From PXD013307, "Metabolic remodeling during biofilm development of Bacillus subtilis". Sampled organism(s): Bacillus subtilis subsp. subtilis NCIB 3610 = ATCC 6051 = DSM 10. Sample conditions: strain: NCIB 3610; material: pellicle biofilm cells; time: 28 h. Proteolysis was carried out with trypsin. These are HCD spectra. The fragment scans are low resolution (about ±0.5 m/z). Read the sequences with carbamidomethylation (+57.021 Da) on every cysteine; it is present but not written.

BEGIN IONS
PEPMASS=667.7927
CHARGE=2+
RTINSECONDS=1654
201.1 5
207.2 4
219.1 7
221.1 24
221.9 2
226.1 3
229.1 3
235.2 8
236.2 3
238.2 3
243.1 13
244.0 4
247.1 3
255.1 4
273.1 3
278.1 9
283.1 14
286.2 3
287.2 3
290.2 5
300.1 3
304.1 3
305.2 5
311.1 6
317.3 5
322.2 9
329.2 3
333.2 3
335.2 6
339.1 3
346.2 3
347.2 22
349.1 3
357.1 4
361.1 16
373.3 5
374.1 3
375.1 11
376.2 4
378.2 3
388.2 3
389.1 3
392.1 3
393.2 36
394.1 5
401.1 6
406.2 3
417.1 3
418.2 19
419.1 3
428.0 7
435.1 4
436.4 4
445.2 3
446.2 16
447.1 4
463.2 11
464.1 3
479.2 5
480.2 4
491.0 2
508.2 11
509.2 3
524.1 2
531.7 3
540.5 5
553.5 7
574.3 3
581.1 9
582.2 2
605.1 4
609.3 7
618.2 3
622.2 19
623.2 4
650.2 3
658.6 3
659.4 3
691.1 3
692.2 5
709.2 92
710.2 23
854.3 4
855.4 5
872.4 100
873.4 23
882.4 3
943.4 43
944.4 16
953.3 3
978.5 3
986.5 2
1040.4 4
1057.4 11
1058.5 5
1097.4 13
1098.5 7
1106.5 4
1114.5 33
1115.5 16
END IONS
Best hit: GYGNAYSNDAFR
How sure: 99%
Other candidates: none found
Modifications: none
Chemical formula: C58H79N17O20
Monoisotopic mass: 1333.5687 Da
Intensity explained: 64%
Bonds covered: 9 of 11
Protein's organism: Bacillus subtilis
Termini: one end was not made by the enzyme
Residues the ladder does not order: G1-Y2, F11-R12
Peak labels: 322.2 [y2] | 393.2 [y3] | 508.2 [y4] | 622.2 [y5] | 709.2 [y6] | 872.4 [y7] | 943.4 [y8] | 1057.4 [y9] | 1114.5 [y10] | 221.1 [b2] | 278.1 [b3] | 392.1 [b4] | 463.2 [b5] | 304.1 [y2-H2O] | 305.2 [y2-NH3] | 854.3 [y7-H2O] | 855.4 [y7-NH3] | 1040.4 [y9-NH3] | 1097.4 [y10-NH3] | 445.2 [b5-H2O] | 446.2 [b5-NH3] | 435.1 [a5] | 375.1 [b4-NH3 or y3-H2O] | 394.1 [y3 iso1] | 447.1 [b5-NH3 iso1] | 464.1 [b5 iso1] | 509.2 [y4 iso1] | 623.2 [y5 iso1] | 710.2 [y6 iso1] | 873.4 [y7 iso1] | 944.4 [y8 iso1] | 1058.5 [y9 iso1] | 1098.5 [y10-NH3 iso1] | 1115.5 [y10 iso1]